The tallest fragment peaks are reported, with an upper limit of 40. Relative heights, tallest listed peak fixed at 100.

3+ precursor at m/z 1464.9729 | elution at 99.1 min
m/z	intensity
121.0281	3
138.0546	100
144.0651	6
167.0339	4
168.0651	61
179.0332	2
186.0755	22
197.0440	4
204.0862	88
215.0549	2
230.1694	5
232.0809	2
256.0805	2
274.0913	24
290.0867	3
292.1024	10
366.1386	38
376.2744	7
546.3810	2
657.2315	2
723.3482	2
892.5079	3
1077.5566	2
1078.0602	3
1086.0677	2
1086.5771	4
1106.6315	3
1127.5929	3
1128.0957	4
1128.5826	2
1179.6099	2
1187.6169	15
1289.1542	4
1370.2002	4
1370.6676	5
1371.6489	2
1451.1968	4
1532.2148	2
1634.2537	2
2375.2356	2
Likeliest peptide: (+229.16)-SNYELNDTLSQMGIK(+229.16) plus an N-glycan near 2222 Da; its composition is open, strong
Precursor neutral mass: 4391.897 Da
What each peak is: HexNAc fragment oxonium = 138.0546, HexNAc oxonium = 204.0862, HexNAc-2H2O oxonium = 168.0651, HexHexNAc oxonium = 366.1386, NeuAc-H2O oxonium = 274.0913, HexNAc-H2O oxonium = 186.0755, Y1++ = 1187.6169, NeuAc oxonium = 292.1024, y1 = 376.2744, HexNAc fragment oxonium = 144.0651, tag ion = 230.1694, Y0++ iso1 = 1086.5771, Y2++ = 1289.1542, Y4++ = 1451.1968, y6 = 892.5079, y8 = 1106.6315, y3 = 546.3810, b4 = 723.3482, Y0++ = 1086.0677, Y5++ = 1532.2148, HexHexNAcNeuAc oxonium = 657.2315

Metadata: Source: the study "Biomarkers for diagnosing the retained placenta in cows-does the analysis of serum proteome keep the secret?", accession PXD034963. Taxon: Bos taurus. The sample: material: serum; time: 12-24 h after calving; mixed groups: retained placenta and physiologic puerperium samples plus pooled internal standard. Protease used: trypsin. Acquisition was done on Q Exactive.